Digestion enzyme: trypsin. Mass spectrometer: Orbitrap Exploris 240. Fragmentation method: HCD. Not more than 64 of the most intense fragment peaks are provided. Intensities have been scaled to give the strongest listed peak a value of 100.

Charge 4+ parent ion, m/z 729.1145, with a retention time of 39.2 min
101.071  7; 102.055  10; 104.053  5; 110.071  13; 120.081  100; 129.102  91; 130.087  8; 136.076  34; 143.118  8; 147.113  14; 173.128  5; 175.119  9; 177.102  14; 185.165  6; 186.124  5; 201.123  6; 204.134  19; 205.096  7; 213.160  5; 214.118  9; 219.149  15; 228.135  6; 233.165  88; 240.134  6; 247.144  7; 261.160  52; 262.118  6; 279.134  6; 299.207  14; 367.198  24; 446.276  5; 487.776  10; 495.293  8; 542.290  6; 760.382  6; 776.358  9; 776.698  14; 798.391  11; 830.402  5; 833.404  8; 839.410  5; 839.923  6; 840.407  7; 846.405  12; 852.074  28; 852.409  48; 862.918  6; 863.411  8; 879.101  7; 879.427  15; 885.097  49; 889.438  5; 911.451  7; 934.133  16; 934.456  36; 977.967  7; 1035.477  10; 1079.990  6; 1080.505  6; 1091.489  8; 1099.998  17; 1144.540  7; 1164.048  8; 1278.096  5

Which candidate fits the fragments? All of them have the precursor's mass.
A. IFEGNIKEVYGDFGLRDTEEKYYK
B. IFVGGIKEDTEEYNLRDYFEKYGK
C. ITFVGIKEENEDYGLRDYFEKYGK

B, namely IFVGGIKEDTEEYNLRDYFEKYGK. Matched fragment ions of the b and y series: 4 for A, 12 for B and 7 for C.

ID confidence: 99%
Fragment annotation:
y1 147.113
y2 204.134
y3 367.198
y4 495.293
y13++ 862.918
y15++ 977.967
y16++ 1035.477
y17++ 1099.998
y18++ 1164.048
y21+++ 852.074
y22+++ 885.097
b2 261.160
y1-H2O 129.102
y1-NH3 130.087
y2-H2O 186.124
y17-NH3++ 1091.489
b15-NH3++ 846.405
a2 233.165
internal VGG 214.118
internal FV-CO 219.149
internal NL 228.135
internal FV 247.144
internal GIK 299.207
Imm-E 102.055
Imm-F 120.081
Imm-Y 136.076
y21+++ isotope 852.409